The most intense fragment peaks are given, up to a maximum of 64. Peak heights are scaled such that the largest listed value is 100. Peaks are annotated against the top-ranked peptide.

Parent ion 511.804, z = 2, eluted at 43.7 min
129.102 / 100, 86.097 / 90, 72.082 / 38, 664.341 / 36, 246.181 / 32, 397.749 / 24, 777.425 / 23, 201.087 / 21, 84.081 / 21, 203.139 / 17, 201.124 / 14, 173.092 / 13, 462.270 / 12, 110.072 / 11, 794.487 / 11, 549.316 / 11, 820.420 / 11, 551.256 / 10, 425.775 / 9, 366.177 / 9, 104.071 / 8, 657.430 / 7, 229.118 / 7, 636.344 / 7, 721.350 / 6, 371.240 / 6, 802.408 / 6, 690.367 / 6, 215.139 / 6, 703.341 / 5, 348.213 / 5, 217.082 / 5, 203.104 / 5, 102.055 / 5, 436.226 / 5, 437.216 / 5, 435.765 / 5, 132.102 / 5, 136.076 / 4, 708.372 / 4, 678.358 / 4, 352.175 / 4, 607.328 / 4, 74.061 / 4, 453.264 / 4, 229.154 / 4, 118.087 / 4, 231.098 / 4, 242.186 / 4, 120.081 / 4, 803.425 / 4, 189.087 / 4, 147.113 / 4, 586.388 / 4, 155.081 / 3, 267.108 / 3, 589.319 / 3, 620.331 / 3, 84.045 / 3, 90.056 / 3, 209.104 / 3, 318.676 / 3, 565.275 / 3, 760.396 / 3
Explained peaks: 118.087 y1, 246.181 y2, 586.388 y5, 657.430 y6, 794.487 y7, 397.749 y7^2, 462.270 y8^2, 229.118 b2, 366.177 b3, 437.216 b4, 551.256 b5, 664.341 b6, 777.425 b7, 453.264 b8^2, 229.154 y2-17, 760.396 b7-17, 201.124 a2, 636.344 a6, 209.104 int HA, 242.186 int IK, 267.108 int EH, 72.082 immonium V, 84.045 immonium E-18, 84.081 immonium K-17, 86.097 immonium L/I, 102.055 immonium E, 110.072 immonium H
Leading candidate: VEHANIIKV (high)
Mods: none
Formula: C46H79N13O13
Calculated mass: 1021.5920 Da
Cleavages seen: 8 of 8
Source protein: PAS domain-containing serine/threonine-protein kinase (PASK, Q96RG2)
Residues: 1059-1067
Measured neutral mass: 1021.593 Da
Residues whose order the peaks leave open: none

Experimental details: Sample: Homo sapiens. The sample: strain: HMy2.C1R transfected with HLA-B*40:02; material: B lymphoblastoid cells; extract: HLA class I-bound peptides (W6/32 immunoaffinity, acid elution). The peptides were not produced by a protease digestion step. Spectra were recorded on Q Exactive using HCD fragmentation.